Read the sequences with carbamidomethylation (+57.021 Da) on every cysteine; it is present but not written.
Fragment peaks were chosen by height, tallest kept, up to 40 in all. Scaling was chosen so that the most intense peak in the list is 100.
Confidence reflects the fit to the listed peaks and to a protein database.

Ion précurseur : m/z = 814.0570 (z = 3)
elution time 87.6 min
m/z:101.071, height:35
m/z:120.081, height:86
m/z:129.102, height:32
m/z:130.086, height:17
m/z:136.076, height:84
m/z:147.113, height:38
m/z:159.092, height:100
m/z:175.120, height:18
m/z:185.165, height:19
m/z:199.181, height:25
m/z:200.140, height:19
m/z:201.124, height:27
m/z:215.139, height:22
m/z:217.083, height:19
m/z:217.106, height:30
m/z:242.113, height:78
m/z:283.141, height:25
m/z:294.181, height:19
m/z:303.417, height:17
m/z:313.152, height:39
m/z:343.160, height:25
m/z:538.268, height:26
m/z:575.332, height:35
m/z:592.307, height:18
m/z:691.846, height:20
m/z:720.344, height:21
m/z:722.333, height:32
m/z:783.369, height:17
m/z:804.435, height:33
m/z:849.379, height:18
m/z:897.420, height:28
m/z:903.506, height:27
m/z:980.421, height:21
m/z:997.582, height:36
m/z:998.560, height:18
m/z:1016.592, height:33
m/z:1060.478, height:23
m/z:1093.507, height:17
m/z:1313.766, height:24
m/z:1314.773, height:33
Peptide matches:
1) ADWPSVVLEPGQTYNSECIFK (0.90)
Modified residues: only the fixed ones
Molecular formula: C110H162N26O35S
Mass error: +3.1 ppm
Matched intensity: 43%
Bonds covered: 6 of 20
Observed mass: 2439.149 Da
Order not fixed by the main ion series: A1-E9, P10-T13, S16-I19
Labelled peaks:
| m/z | ion |
|---|---|
| 159.092 | imm W |
| 120.081 | imm F |
| 136.076 | imm Y |
| 147.113 | y1 |
| 101.071 | imm Q |
| 129.102 | y1-18 |
| 722.333 | y12^2+ |
| 897.420 | y7 |
| 283.141 | int. PGQ |
| 1060.478 | y8 |
| 294.181 | y2 |
| 783.369 | y6 |
| 130.086 | y1-17 |

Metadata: Enzymatic digestion was performed using trypsin. Fragmentation was carried out by HCD.